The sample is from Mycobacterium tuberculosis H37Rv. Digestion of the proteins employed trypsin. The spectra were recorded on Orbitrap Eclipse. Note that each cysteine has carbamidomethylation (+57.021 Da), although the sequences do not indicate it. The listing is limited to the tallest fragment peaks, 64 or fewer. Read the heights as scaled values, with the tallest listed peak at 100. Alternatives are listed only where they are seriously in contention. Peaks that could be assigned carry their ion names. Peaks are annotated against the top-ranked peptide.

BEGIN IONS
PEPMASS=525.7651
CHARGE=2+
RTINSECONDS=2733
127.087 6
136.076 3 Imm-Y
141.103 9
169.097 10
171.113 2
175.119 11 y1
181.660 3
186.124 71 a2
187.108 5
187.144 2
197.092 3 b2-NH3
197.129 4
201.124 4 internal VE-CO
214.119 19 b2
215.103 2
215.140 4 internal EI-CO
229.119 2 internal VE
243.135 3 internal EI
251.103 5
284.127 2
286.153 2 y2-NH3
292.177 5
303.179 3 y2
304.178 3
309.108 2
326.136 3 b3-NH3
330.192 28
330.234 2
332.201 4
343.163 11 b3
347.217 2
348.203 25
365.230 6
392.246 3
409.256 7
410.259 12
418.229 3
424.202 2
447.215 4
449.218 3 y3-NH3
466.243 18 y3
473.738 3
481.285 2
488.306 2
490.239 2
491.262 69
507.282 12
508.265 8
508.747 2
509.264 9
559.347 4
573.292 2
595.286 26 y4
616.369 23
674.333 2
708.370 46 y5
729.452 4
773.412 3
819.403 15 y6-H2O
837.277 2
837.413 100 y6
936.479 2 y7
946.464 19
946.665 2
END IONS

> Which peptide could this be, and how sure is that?
NVEIEYQR (firm)

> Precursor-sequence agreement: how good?
Since the calculated m/z is 525.7644, the error works out to +1.4 ppm.